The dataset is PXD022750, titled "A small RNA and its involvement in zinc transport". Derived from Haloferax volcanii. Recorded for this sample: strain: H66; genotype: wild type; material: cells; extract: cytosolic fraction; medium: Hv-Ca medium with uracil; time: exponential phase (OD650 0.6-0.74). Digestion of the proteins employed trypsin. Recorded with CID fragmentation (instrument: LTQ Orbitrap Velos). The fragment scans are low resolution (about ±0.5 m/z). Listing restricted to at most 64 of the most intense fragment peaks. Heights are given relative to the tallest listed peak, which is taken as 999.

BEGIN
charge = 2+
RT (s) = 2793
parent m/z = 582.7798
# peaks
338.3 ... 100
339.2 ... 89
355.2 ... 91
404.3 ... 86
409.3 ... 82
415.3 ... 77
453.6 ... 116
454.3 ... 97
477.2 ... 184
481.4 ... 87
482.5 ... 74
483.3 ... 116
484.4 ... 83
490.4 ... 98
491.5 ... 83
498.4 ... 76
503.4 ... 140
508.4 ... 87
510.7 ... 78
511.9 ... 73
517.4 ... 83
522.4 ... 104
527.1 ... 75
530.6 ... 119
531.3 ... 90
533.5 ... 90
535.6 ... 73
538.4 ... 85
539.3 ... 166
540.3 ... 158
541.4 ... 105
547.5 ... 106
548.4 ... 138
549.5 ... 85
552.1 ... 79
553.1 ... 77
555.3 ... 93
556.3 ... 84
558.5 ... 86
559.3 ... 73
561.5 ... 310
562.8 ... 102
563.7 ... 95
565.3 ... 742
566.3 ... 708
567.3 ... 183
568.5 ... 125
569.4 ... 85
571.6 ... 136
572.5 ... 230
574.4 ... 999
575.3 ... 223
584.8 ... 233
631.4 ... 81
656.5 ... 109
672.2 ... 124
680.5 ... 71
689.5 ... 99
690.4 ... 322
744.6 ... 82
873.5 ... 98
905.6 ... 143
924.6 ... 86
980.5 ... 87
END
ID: [+42.0106]-MSESPLRM[+15.9949]R
Chance of being right: 0.35
Runners-up: [+42.0106]-M[+15.9949]SESPLRMR, probability 0.35
The site of the modification is ambiguous.
Neutral mass: 1163.545 Da
Peak assignments for the leading candidate:
b4: 477.2